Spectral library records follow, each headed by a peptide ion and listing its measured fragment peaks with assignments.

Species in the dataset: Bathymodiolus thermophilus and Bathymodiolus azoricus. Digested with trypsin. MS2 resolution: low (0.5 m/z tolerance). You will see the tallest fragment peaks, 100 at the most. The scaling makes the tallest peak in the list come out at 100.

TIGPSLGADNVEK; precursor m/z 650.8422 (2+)
543.97 <100> (y11²⁺)
641.23 <82>
1086.46 <58> (y11)
732.36 <44> (y7)
641.94 <31> (precursor-H2O²⁺)
632.60 <19>
515.40 <18> (y10²⁺)
633.40 <14>
551.35 <14> (b6-H2O)
534.87 <11> (y11-H2O²⁺)
694.32 <10>
695.42 <9>
620.08 <9>
1029.49 <9> (y10)
542.85 <8>
808.46 <8>
569.19 <7> (b6)
1087.56 <7> (y11 isotope)
604.52 <6>
638.53 <6>
845.52 <6> (y8)
642.61 <6>
812.53 <6> (b9)
809.51 <6>
624.11 <5>
807.50 <5>
639.69 <5>
605.40 <5>
533.34 <5>
581.39 <4>
606.43 <4>
457.88 <4>
675.40 <4> (y6)
829.61 <4>
828.77 <4>
489.45 <4> (y4)
842.43 <4>
491.18 <4>
696.37 <4>
600.59 <4>
215.17 <4> (b2)
634.35 <4>
625.08 <3>
586.28 <3> (y5-H2O)
921.13 <3>
636.57 <3>
603.88 <3>
733.40 <3> (y7 isotope)
911.58 <3>
580.39 <3>
999.88 <3>
457.24 <3>
932.51 <3> (y9)
1000.57 <3>
187.26 <3> (a2)
466.76 <3>
617.54 <3>
775.62 <3>
1057.51 <3>
902.53 <3>
838.22 <3>
861.35 <3>
545.28 <2>
635.50 <2>
843.44 <2>
637.27 <2>
736.47 <2>
602.77 <2>
1026.59 <2>
576.47 <2>
719.41 <2>
631.05 <2>
577.36 <2>
1025.61 <2> (b11)
844.86 <2>
597.34 <2>
827.43 <2> (y8-H2O)
492.36 <2>
355.19 <2>
1154.54 <2> (b12)
523.38 <2>
582.32 <2>
810.49 <2>
588.55 <2>
629.16 <2>
608.45 <2>
410.28 <2>
525.64 <2>
794.40 <2>
846.55 <2> (y8 isotope)
584.68 <2>
463.31 <2>
549.60 <2>
616.77 <2>
666.68 <2>
830.77 <2>
572.60 <2>
783.93 <2>
456.20 <2>
446.57 <2>
P(correct): 99%